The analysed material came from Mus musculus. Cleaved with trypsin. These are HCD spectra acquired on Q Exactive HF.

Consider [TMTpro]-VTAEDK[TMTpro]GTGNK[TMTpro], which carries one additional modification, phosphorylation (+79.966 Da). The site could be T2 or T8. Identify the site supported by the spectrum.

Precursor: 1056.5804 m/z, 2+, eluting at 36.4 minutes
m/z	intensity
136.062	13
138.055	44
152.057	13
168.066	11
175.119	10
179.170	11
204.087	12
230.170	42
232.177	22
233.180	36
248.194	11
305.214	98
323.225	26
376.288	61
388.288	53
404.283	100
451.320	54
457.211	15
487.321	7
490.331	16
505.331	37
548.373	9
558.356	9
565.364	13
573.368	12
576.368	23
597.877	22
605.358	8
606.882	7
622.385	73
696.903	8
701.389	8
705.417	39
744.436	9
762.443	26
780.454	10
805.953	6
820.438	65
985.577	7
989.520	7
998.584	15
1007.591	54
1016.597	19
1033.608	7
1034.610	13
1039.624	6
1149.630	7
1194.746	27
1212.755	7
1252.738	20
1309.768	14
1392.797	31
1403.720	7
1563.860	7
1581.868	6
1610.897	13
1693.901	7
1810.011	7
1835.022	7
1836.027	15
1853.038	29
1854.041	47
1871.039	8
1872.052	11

The fragment evidence, b2 at 505.331, b3 at 576.368 and b5 at 820.438, agrees with T8 but not with T2. With the modification at T8, the peptide reads [TMTpro]-VTAEDK[TMTpro]GT[Phospho]GNK[TMTpro].

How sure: almost certain, 99%
Labelled peaks:
y1 451.320
y2 565.364
y3 622.385
b1 404.283
b2 505.331
b3 576.368
b4 705.417
b5 820.438
b6 1252.738
b7 1309.768
y3-NH3 605.358
y5-H3PO4 762.443
y6-H3PO4 1194.746
y6-H3PO4++ 597.877
y10-H3PO4 1610.897
y10-H3PO4++ 805.953
b2-H2O 487.321
b3-H2O 558.356
b8-H3PO4 1392.797
b8-H3PO4++ 696.903
b10-H3PO4 1563.860
a1 376.288
a3 548.373
p-H3PO4++ 1007.591
int K[TMTpro]G 490.331
tag ion 305.214